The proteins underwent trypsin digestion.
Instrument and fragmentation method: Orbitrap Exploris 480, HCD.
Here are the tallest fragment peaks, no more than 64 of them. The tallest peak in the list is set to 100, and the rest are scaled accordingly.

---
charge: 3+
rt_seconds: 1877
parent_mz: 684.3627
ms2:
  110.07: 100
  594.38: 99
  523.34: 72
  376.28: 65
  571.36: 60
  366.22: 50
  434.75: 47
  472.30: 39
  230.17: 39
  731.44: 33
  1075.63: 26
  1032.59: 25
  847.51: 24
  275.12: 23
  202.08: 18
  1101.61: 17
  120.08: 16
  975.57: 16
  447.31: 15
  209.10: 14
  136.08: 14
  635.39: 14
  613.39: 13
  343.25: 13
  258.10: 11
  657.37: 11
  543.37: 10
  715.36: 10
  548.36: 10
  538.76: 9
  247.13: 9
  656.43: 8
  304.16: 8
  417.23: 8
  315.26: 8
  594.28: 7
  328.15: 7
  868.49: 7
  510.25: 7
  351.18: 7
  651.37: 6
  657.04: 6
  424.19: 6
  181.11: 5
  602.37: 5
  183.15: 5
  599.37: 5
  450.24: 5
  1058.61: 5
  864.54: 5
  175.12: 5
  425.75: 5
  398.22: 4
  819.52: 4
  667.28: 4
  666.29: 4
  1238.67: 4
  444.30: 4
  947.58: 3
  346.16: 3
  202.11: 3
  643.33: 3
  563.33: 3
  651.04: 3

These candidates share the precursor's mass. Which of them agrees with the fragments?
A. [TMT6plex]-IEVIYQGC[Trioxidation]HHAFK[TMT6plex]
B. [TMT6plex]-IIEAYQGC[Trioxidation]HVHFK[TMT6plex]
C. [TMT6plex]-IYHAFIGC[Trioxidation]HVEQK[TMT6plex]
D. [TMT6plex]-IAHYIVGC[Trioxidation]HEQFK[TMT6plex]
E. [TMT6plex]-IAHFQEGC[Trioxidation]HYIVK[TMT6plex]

Option A, [TMT6plex]-IEVIYQGC[Trioxidation]HHAFK[TMT6plex]. The counts of b and y ions that match are 15 for A, 3 for B, 2 for C, 3 for D and 2 for E.

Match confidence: very likely, 90%
Assigned peaks:
m/z 110.07: immonium H
m/z 120.08: immonium F
m/z 136.08: immonium Y
m/z 181.11: internal-HA-CO
m/z 209.10: internal-HA
m/z 230.17: cleaved tag
m/z 247.13: internal-HH-CO
m/z 275.12: internal-HH
m/z 315.26: a1
m/z 343.25: b1
m/z 346.16: internal-HHA
m/z 366.22: y4^2
m/z 376.28: y1
m/z 434.75: y5^2
m/z 444.30: a2
m/z 472.30: b2
m/z 510.25: y6^2
m/z 523.34: y2
m/z 538.76: y7^2
m/z 543.37: a3
m/z 571.36: b3
m/z 594.28: y8-NH3^2
m/z 594.38: y3
m/z 731.44: y4
m/z 819.52: a5
m/z 847.51: b5
m/z 868.49: y5
m/z 947.58: a6
m/z 975.57: b6
m/z 1032.59: b7